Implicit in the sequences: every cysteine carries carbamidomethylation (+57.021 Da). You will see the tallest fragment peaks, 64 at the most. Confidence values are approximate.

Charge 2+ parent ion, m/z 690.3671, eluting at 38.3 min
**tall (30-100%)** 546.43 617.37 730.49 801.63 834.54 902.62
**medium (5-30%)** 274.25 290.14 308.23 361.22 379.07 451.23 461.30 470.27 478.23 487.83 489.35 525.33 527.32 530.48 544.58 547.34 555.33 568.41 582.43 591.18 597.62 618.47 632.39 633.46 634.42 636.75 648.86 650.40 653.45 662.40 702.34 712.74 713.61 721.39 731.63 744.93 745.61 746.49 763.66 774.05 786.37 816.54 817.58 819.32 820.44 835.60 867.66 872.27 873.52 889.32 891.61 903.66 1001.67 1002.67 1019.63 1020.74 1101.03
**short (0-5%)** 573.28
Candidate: YSQVTAIAGQSVR (99%)
Calculated mass: 1378.7205 Da; Cleavages seen: 9 of 12; Cleavage: one end was not made by the enzyme
Interpreted peaks: 274.25 -> y2, 361.22 -> b3-H2O or y3, 461.30 -> b4-NH3, 478.23 -> b4, 489.35 -> y4, 546.43 -> y5, 547.34 -> y5 13C, 617.37 -> y6, 618.47 -> y6 13C, 632.39 -> b6-H2O, 633.46 -> b6-H2O 13C, 650.40 -> b6, 730.49 -> y7, 731.63 -> y7 13C, 746.49 -> b7-NH3, 801.63 -> y8, 816.54 -> b8-H2O, 834.54 -> b8, 835.60 -> b8 13C, 873.52 -> b9-H2O, 891.61 -> b9, 902.62 -> y9, 903.66 -> y9 13C, 1001.67 -> y10, 1002.67 -> y10 13C, 1019.63 -> b10, 1020.74 -> b10 13C

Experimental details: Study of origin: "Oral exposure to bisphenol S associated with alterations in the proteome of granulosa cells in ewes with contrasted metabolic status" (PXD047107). The biological material was derived from Ovis aries. Sample conditions: strain: Ile-de-France; material: granulosa cells from preovulatory follicles; fraction: gel band 4. The digesting enzyme was trypsin. Tandem mass spectra were obtained on LTQ Orbitrap Velos. Fragments were measured at unit resolution, so match them within 0.5 m/z.